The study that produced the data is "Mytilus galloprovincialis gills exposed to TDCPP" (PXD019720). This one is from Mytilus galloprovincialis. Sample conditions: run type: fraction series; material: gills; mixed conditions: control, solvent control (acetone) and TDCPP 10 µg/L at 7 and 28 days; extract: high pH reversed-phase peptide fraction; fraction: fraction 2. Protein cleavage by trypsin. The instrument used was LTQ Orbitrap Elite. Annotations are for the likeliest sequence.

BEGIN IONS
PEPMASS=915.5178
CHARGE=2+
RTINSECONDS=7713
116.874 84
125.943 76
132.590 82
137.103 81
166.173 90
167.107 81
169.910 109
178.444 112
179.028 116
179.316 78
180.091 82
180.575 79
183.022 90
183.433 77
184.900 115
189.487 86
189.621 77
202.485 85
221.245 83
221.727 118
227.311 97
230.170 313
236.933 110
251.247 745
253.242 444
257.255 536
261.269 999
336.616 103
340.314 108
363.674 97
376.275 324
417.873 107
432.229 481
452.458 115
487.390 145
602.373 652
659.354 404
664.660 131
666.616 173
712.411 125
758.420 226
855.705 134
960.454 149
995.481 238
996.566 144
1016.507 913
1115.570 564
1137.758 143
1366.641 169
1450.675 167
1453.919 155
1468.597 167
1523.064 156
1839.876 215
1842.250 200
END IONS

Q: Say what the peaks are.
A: 376.28 -> y1, 602.37 -> y3, 432.23 -> b2, 659.35 -> b4, 758.42 -> b5, 1016.51 -> b7, 1115.57 -> b8, 230.17 -> intact tag

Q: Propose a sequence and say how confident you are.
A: [TMT6plex]-SDVQVEEVLPEK[TMT6plex]
Chance of being right: 99%
Other contenders: none

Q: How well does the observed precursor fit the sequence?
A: Against the calculated m/z of 915.5167, the error is +1.2 ppm.